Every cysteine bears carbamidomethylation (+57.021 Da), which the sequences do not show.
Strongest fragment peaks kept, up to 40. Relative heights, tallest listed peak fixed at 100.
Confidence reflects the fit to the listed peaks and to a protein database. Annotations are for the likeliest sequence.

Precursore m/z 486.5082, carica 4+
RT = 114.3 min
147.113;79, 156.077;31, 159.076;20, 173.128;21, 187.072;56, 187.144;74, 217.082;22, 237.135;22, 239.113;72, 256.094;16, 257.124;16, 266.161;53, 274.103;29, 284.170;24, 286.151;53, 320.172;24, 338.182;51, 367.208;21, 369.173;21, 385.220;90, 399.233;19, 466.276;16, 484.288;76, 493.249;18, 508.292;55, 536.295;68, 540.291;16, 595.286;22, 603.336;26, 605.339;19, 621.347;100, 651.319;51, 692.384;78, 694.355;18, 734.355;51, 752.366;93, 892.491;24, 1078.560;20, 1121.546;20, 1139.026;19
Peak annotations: 147.113 y1+, 284.170 y2+, 385.220 y3+, 484.288 y4+, 621.347 y5+, 692.384 y6+, 892.491 y8+, 1078.560 y10+, 286.151 b2+, 399.233 b3+, 536.295 b4+, 651.319 b5+, 752.366 b6+, 266.161 y2-H2O+, 367.208 y3-H2O+, 466.276 y4-H2O+, 603.336 y5-H2O+, 338.182 y6-NH3++, 734.355 b6-H2O+, 159.076 internal GE-CO, 187.072 internal GE, 217.082 internal DT, 237.135 internal HV, 239.113 internal TH, 256.094 internal GES-H2O, 274.103 internal GES
Ranked matches: {"ERLHDTIGESLAHVTHK": "99%"}
Monoisotopic mass: 1942.0021 Da; Precursor error: +0.8 ppm; Bonds covered: 13 of 16; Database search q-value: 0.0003; Protein match: Catalase (katA, P77872); Position in protein: 442-458; Measured neutral mass: 1942.004 Da

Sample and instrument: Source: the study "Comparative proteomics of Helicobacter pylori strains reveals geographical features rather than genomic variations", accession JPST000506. Experimental condition: organism: Helicobacter pylori. Digested with trypsin.